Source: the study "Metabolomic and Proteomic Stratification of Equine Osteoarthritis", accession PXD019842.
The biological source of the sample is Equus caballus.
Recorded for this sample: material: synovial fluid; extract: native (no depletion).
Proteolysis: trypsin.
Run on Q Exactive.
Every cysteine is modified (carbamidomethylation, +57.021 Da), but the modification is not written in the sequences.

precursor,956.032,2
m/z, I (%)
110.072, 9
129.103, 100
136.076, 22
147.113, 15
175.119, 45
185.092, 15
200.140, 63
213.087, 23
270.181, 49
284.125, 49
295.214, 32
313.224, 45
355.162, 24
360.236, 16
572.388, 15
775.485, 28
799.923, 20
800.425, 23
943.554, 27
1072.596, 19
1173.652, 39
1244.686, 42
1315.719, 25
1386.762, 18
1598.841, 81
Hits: {"AKLPDAAATELEELVGKR": "99%"}
Elemental formula: C83H143N23O28
Matched intensity: 79%
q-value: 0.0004
Taxon: Equus caballus
Precursor neutral mass: 1910.049 Da
Annotated peaks:
* 175.119 = y1
* 185.092 = PD-CO internal
* 200.140 = b2
* 213.087 = PD internal
* 270.181 = LVG internal
* 284.125 = PDA internal
* 295.214 = b3-H2O
* 313.224 = b3
* 355.162 = PDAA internal
* 360.236 = y3
* 572.388 = y5
* 799.923 = y15 2+
* 800.425 = y15 2+ M+1
* 943.554 = y8
* 1072.596 = y9
* 1173.652 = y10
* 1244.686 = y11
* 1315.719 = y12
* 1386.762 = y13
* 1598.841 = y15